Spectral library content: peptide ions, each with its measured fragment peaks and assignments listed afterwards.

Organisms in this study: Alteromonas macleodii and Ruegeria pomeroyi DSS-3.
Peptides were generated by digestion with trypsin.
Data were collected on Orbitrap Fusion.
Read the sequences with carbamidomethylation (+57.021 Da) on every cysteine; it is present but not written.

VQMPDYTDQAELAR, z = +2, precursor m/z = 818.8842
157.0968 ... 47
175.1187 ... 71 [y(1)]
185.0918 ... 43 [internal-PD-CO]
189.0864 ... 34 [internal-TD-CO]
194.0809 ... 47
200.1393 ... 51 [a(2)]
211.1072 ... 219 [b(2)-NH3]
213.0864 ... 144 [internal-PD]
217.0813 ... 91 [internal-TD]
226.1180 ... 40
228.1339 ... 1000 [b(2)]
230.1137 ... 35
244.1291 ... 37
246.1553 ... 45 [y(2)]
344.1269 ... 37 [internal-MPD]
345.1397 ... 64 [internal-TDQ]
359.1744 ... 74 [b(3)]
359.2392 ... 68 [y(3)]
376.1499 ... 55 [internal-PDY]
389.1799 ... 46
404.2495 ... 61
446.1915 ... 31
473.2284 ... 36
488.2807 ... 38 [y(4)]
559.3212 ... 50 [y(5)]
592.2242 ... 31 [internal-PDYTD]
639.8006 ... 174 [y(11)(2+)]
645.3895 ... 72
687.3764 ... 195 [y(6)]
705.3197 ... 100 [y(12)(2+)]
773.4556 ... 32
802.4025 ... 92 [y(7)]
903.4521 ... 177 [y(8)]
1033.5673 ... 313
1066.5149 ... 243 [y(9)]
1134.6117 ... 82
1139.5740 ... 48
1181.5415 ... 143 [y(10)]
1278.5942 ... 949 [y(11)]
1409.6365 ... 273 [y(12)]
Posterior probability: 99%

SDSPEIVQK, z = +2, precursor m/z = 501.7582
157.0607 ... 500
157.0968 ... 122 [internal-SP-CO]
175.0713 ... 452 [a(2)]
185.0920 ... 102 [internal-SP]
199.1077 ... 114 [internal-PE-CO]
203.0661 ... 1000 [b(2)]
227.1024 ... 354 [internal-PE]
228.1343 ... 105 [internal-VQ]
239.1500 ... 44
240.1338 ... 86
244.0927 ... 62
257.1606 ... 163 [y(2)-H2O]
258.1443 ... 282 [y(2)-NH3]
272.0870 ... 64 [b(3)-H2O]
275.1712 ... 267 [y(2)]
290.0981 ... 163 [b(3)]
296.1238 ... 135 [internal-SPE-H2O]
314.1344 ... 160 [internal-SPE]
340.1863 ... 310 [internal-PEI]
341.1454 ... 52
347.1992 ... 39
357.2129 ... 805 [y(6)(2+)]
374.2394 ... 345 [y(3)]
391.7237 ... 137 [y(7)-H2O(2+)]
399.2234 ... 52
400.7292 ... 122 [y(7)(2+)]
409.2077 ... 42
411.2606 ... 63
427.2188 ... 130 [internal-SPEI]
439.2552 ... 147 [internal-PEIV]
480.1737 ... 44
487.3238 ... 289 [y(4)]
498.1842 ... 57 [b(5)-H2O]
508.2783 ... 42
526.2870 ... 90
567.3129 ... 77 [internal-PEIVQ]
598.3560 ... 71 [y(5)-H2O]
616.3661 ... 310 [y(5)]
713.4186 ... 664 [y(6)]
800.4506 ... 345 [y(7)]
Posterior probability: 99%

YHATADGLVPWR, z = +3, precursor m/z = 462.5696
158.0924 ... 118 [y(1)-NH3]
169.1333 ... 104
173.0554 ... 71 [internal-DG]
173.1282 ... 427
175.1188 ... 561 [y(1)]
187.0711 ... 78 [internal-AD]
199.1803 ... 89
201.1228 ... 189
229.1176 ... 147
229.6291 ... 179 [y(3)(2+)]
254.1491 ... 78
276.1664 ... 127
282.1438 ... 73
288.0811 ... 90
288.2014 ... 73
301.1289 ... 170 [b(2)]
341.2201 ... 114
359.0277 ... 81
361.1971 ... 113 [y(2)]
372.1655 ... 80 [b(3)]
419.2429 ... 70
441.2268 ... 81 [y(3)-NH3]
442.2775 ... 223
445.2545 ... 83
458.2508 ... 1000 [y(3)]
484.3220 ... 90
493.7800 ... 106
506.2632 ... 70
533.2858 ... 75
555.3615 ... 118
557.3171 ... 160 [y(4)]
577.2969 ... 81
583.3920 ... 87
626.3978 ... 149
696.4719 ... 96
716.3000 ... 224 [b(7)]
793.4006 ... 165
801.3867 ... 78 [a(8)]
829.3823 ... 141 [b(8)]
889.4938 ... 77
Posterior probability: 99%

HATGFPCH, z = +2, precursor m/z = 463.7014
156.0772 ... 1000 [y(1)]
156.0901 ... 35
164.0823 ... 71
165.1030 ... 198
175.1194 ... 202
181.1089 ... 461 [a(2)]
201.1246 ... 109
209.1038 ... 845 [b(2)]
215.6478 ... 35
230.0963 ... 98 [internal-PC-CO]
248.1144 ... 123
258.0914 ... 302 [internal-PC]
280.1697 ... 60
298.0981 ... 72 [y(2)-H2O]
310.1505 ... 36 [b(3)]
316.1085 ... 187 [y(2)]
360.0324 ... 106
361.0282 ... 36
366.1949 ... 36
367.1720 ... 70 [b(4)]
369.2255 ... 61
395.1520 ... 56 [y(3)-H2O]
404.2128 ... 36
413.1610 ... 760 [y(3)]
454.6959 ... 95 [p-H2O(2+)]
486.2406 ... 143
494.7437 ... 34
496.2321 ... 100 [b(5)-H2O]
514.2428 ... 407 [b(5)]
542.2930 ... 65
549.2742 ... 97
570.2826 ... 126
605.8156 ... 168
617.2838 ... 372
679.4062 ... 73
718.2973 ... 139 [y(6)]
752.4247 ... 62
771.3259 ... 92 [b(7)]
780.4211 ... 38
789.3333 ... 128 [y(7)]
Posterior probability: 99%